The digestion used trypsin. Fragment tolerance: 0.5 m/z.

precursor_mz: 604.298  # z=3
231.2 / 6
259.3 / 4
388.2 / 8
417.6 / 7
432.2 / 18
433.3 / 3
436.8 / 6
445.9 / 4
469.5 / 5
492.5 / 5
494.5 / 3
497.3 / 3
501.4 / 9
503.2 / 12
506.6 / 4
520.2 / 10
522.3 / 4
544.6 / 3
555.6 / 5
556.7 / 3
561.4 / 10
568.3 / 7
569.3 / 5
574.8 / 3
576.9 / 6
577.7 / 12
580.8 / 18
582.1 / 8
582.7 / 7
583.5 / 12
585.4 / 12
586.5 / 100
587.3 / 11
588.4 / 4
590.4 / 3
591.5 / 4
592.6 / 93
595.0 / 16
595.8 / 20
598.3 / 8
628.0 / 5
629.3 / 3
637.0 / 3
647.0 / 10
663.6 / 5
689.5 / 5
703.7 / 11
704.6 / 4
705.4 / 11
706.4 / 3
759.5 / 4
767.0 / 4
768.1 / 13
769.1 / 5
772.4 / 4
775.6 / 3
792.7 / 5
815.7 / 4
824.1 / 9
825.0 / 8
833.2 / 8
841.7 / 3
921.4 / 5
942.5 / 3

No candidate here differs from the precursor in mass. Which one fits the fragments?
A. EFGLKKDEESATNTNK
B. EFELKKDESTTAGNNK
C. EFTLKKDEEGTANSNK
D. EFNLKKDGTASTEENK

Candidate B. Matched b and y ions: 10 for A, 14 for B, 5 for C and 6 for D.

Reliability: very strong, 99%
Fragment matches:
432.2 → y4
768.1 → y14²⁺
503.2 → y5
703.7 → y13²⁺
705.4 → y7
647.0 → y12²⁺
561.4 → y15³⁺
824.1 → b15-H2O²⁺
501.4 → b8-H2O²⁺ or b4-H2O
598.3 → parent-H2O³⁺
582.7 → y11²⁺
921.4 → y9
433.3 → y4 M+1
706.4 → y7 M+1
841.7 → y15²⁺
629.3 → b5-H2O